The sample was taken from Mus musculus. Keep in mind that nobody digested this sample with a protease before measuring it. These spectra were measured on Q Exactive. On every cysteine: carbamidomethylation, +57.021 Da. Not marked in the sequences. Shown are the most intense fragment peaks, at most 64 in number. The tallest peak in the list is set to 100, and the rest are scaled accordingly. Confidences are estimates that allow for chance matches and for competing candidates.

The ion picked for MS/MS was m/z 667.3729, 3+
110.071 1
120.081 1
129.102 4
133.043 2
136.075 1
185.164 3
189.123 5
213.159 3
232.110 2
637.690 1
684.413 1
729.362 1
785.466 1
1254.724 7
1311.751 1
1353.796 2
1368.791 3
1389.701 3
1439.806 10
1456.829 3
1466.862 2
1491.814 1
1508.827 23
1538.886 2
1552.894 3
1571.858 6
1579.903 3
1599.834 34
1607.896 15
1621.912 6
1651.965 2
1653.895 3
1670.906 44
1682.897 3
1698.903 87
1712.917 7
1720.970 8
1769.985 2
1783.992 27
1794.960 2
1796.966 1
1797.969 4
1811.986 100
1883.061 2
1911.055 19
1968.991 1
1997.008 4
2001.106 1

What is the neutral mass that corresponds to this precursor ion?
(m/z − 1.00728) × 3 = 1999.097 Da.

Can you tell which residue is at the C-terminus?
A = alanine.

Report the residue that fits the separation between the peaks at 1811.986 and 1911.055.
The match is valine (V): gap 99.069, residue mass 99.068.

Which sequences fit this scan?
SRRAEEKIKGVGGACVLVA (prob. 99%)

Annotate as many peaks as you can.
b17 1811.986, b16 1698.903, a16 1670.906, b15 1599.834, a17 1783.992, b18 1911.055, b14 1439.806, b11 1254.724, y2 189.123, VL internal 213.159, VL-28 internal 185.164, a18 1883.061, Imm-C(cam) 133.043, b17-17 1794.960, b12 1311.751, b6 729.362

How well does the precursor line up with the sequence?
We calculate m/z 667.3738, so the error is -1.4 ppm.

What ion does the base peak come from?
m/z 1811.986 represents b17, namely the first 17 residues (SRRAEEKIKGVGGACVL), charge 1+.

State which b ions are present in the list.
b6, b11, b12, b14, b15, b16, b17 and b18.